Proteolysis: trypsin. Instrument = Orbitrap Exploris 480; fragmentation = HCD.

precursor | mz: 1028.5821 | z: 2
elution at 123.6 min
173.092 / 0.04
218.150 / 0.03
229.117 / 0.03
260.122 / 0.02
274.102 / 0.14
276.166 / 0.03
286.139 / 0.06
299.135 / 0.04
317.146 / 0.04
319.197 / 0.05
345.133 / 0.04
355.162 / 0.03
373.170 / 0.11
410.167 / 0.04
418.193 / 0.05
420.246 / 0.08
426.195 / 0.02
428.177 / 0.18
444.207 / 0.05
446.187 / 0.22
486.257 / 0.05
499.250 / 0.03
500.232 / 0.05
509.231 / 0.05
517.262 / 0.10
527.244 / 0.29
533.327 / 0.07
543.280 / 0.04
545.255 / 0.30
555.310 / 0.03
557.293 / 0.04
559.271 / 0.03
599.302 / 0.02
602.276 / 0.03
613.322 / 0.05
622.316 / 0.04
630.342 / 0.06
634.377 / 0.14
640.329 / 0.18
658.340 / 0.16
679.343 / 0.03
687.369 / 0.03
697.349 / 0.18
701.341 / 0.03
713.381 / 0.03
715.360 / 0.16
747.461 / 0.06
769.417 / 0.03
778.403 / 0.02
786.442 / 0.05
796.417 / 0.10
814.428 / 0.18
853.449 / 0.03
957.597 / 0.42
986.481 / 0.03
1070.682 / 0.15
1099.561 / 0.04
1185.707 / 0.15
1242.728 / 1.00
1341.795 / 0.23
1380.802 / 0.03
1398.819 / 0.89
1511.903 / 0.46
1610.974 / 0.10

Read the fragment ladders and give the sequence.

Since the precursor at m/z 1028.5821 has charge 2+, its neutral mass is 2055.150 Da.

y ladder as read from the C-terminus, with water plus a proton (19.018) as the base:
y2 218.150: +199.132 = maybe A + K; order not shown
y3 319.197: +101.047 = T
y4 420.246: +101.049 = T
y5 533.327: +113.081 = L/I
y6 634.377: +101.050 = T
y7 747.461: +113.084 = L/I
y9 957.597: +210.136 = maybe L/I + P; order not shown
y10 1070.682: +113.085 = L/I
y11 1185.707: +115.025 = D
y12 1242.728: +57.021 = G
y13 1341.795: +99.067 = V
y14 1398.819: +57.024 = G
y15 1511.903: +113.084 = L/I
y16 1610.974: +99.071 = V
Subtracting the last y ion from MH+: 445.18 = a stretch that the mass alone does not identify

b series read N-terminus first; origin at a proton (1.007):
b2 173.092: +172.085 = maybe A + T; order not shown
b3 260.122: +87.030 = S
b4 317.146: +57.024 = G
b5 446.187: +129.041 = E
b6 545.255: +99.068 = V
b7 658.340: +113.085 = L/I
b8 715.360: +57.020 = G
b9 814.428: +99.068 = V
b11 986.481: +172.053 = maybe D + G; order not shown
b12 1099.561: +113.080 = L/I

Reading, N- to C-terminus: <172.085>SGEVLGVGDL<210.136>LTLTT<199.132> (unresolved stretches are given as masses). L is written for L/I.

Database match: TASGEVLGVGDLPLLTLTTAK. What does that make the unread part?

TA weighs 172.085, for the gap of 172.085.
PL weighs 210.137, for the gap of 210.136.
AK weighs 199.132, for the gap of 199.132.
The whole peptide comes to 2055.146 Da, against 2055.150 measured.

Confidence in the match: high
Fragment matches: y2 = 218.150, y3 = 319.197, y4 = 420.246, y5 = 533.327, y6 = 634.377, y7 = 747.461, y9 = 957.597, y10 = 1070.682, y11 = 1185.707, y12 = 1242.728, y13 = 1341.795, y14 = 1398.819, y15 = 1511.903, y16 = 1610.974, b2 = 173.092, b3 = 260.122, b4 = 317.146, b5 = 446.187, b6 = 545.255, b7 = 658.340, b8 = 715.360, b9 = 814.428, b11 = 986.481, b12 = 1099.561, y14-H2O = 1380.802, b4-H2O = 299.135, b5-H2O = 428.177, b6-H2O = 527.244, b7-H2O = 640.329, b8-H2O = 697.349, b9-H2O = 796.417, b10-H2O = 853.449, a5 = 418.193, a6 = 517.262, a7 = 630.342, a8 = 687.369, internal-EV = 229.117, internal-SGE = 274.102, internal-GEV = 286.139, internal-SGEV = 373.170